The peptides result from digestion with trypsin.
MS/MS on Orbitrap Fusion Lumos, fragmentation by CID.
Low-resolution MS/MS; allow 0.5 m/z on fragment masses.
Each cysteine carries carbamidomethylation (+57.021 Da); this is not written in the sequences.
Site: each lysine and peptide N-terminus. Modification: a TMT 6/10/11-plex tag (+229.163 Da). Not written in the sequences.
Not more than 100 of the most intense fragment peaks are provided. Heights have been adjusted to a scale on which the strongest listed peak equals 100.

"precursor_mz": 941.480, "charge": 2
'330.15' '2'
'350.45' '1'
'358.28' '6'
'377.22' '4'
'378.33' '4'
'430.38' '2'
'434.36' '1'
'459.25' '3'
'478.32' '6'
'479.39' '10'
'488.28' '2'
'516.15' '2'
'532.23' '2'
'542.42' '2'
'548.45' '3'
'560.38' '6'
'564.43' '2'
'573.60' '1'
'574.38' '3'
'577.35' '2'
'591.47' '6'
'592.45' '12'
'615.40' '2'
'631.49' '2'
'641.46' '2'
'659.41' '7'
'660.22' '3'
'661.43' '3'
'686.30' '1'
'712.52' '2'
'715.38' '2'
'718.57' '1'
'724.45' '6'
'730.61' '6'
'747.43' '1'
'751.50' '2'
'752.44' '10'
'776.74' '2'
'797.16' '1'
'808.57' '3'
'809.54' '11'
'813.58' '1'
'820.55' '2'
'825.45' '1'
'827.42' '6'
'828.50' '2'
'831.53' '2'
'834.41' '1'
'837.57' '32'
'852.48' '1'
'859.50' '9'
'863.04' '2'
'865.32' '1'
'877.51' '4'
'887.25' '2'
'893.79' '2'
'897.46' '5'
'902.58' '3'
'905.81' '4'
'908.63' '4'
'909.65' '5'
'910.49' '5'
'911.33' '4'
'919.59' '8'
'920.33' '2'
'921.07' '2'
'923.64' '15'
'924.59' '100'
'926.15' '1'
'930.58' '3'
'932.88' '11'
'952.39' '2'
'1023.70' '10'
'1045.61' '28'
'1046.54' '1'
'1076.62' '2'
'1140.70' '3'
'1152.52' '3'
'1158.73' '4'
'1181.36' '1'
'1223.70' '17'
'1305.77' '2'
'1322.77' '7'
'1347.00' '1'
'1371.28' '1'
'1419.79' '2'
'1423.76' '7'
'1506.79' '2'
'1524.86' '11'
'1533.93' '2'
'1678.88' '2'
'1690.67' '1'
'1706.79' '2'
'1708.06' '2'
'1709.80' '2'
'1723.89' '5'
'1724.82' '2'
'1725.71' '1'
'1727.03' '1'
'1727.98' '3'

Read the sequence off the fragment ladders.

Precursor at m/z 941.480 and 2+, hence neutral mass 1880.945 Da.

y series, reading in from the C-terminus, initial value water plus a proton (19.018):
y? 724.45: +705.43 = a gap, not read here
y? 837.57: +113.12 = L/I
y? 1023.70: +186.13 = a mass that would fit W, or A + D, or E + G, or S + V
y? 1152.52: +128.82 = E
y? 1223.70: +71.18 = A
y? 1322.77: +99.07 = V
y? 1423.76: +100.99 = T
y? 1524.86: +101.10 = T
The gap from the last y ion to the whole peptide (MH+) is 357.09, which corresponds to Q with the terminal +229.16

b series read N-terminus first; origin at a proton (1.007):
b1 358.28: +357.27 = Q with the terminal +229.16
b2 459.25: +100.97 = T
b4 659.41: +200.16 = a mass that would fit A + E, or L/I + S, or T + V
b5 730.61: +71.20 = A
b6 859.50: +128.89 = E
b7 930.58: +71.08 = A
b8 1045.61: +115.03 = D
b9 1158.73: +113.12 = L/I
b10 1305.77: +147.04 = F
b12 1533.93: +228.16 = a mass that would fit D + L/I, or E + V, or M + P, or N + N
From the last b ion to the whole peptide (MH+ - H2O): 330.01 = a gap, not read here

Reading, N- to C-terminus: QTTVAEADLF<gap 228.16><gap 330.01> (unresolved stretches are given as masses). Read L as L or I.

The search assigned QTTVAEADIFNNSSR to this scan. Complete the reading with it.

Gap 228.16 -> NN (228.086)
Gap 330.01 -> SSR (330.165)
Total: 1880.943 Da calculated, 1880.945 Da from the precursor.

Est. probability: 99%
Fragment annotation: {"837.57": "y7", "1045.61": "b8", "1223.70": "y11", "932.88": "precursor-H2O++", "1524.86": "y14", "1023.70": "y9", "859.50": "b6", "1322.77": "y12", "1423.76": "y13", "659.41": "b4", "724.45": "y6", "358.28": "b1", "730.61": "b5", "1158.73": "b9", "459.25": "b2", "1152.52": "y10", "1140.70": "b9-H2O", "930.58": "b7", "902.58": "a7", "660.22": "b4 isotope", "1305.77": "b10", "631.49": "a4", "1533.93": "b12", "1046.54": "b8 isotope"}